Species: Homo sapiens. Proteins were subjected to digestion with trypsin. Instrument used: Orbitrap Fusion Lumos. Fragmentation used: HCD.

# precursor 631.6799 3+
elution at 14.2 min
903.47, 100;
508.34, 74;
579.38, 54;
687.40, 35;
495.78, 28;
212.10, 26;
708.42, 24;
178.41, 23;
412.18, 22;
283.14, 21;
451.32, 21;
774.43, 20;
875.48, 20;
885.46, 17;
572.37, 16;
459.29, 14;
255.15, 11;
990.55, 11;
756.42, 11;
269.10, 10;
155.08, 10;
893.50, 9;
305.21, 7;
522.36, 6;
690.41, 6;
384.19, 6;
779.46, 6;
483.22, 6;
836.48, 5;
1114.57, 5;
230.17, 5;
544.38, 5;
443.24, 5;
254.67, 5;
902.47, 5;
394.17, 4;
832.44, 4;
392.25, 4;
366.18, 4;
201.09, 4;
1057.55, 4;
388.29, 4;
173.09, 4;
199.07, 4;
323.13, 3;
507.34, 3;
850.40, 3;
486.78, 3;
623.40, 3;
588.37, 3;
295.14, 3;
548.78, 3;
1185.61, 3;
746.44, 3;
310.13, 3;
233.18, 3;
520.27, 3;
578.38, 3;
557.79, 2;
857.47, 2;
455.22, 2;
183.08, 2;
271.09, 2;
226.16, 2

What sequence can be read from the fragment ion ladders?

At charge 3+, a precursor m/z of 631.6799 gives a neutral mass of 1892.018 Da.

Here is the y series, read from the C-terminus and starting from water plus a proton (19.018):
y1 451.32: +432.30 = K(+304.21)
y2 508.34: +57.02 = G
y3 579.38: +71.04 = A
y4 708.42: +129.04 = E
y5 779.46: +71.04 = A
y6 836.48: +57.02 = G
y7 893.50: +57.02 = G
y8 990.55: +97.05 = P
From the last y ion up to MH+: 902.48 = a gap, left open

b-ion series, N-terminus onward, starting at 1.007 (a proton):
b2 459.29: +458.28 = maybe G + P, after taking off the terminal +304.21; order not shown
b3 572.37: +113.08 = L/I
b4 687.40: +115.03 = D
b5 774.43: +87.03 = S
b6 903.47: +129.04 = E
b8 1057.55: +154.08 = maybe G + P; order not shown
b9 1114.57: +57.02 = G
b10 1185.61: +71.04 = A

From these steps alone: [gap 458.28]LDSEPGGAEAGK(+304.21). L is written for L/I.

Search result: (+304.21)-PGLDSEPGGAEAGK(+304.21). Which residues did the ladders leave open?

458.28 = (+304.21)-PG (calculated 458.281)
Whole peptide: calculated 1892.014 Da, measured 1892.018.

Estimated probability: 99%
Peak annotations: PG internal = 155.08; AE-CO internal = 173.09; AE-H2O internal = 183.08; AE internal = 201.09; PGG internal = 212.10; y(1)++ = 226.16; y(2)++ = 254.67; PGGA internal = 283.14; intact tag = 305.21; PGGAE internal = 412.18; y(1) = 451.32; b(2) = 459.29; PGGAEA internal = 483.22; y(8)-H2O++ = 486.78; y(8)++ = 495.78; y(2) = 508.34; a(3) = 544.38; b(3) = 572.37; y(3) = 579.38; b(4) = 687.40; y(4)-H2O = 690.41; y(4) = 708.42; a(5) = 746.44; b(5)-H2O = 756.42; b(5) = 774.43; y(5) = 779.46; y(6) = 836.48; a(6) = 875.48; b(6)-H2O = 885.46; y(7) = 893.50; b(6) = 903.47; y(8) = 990.55; b(8) = 1057.55; b(9) = 1114.57; b(10) = 1185.61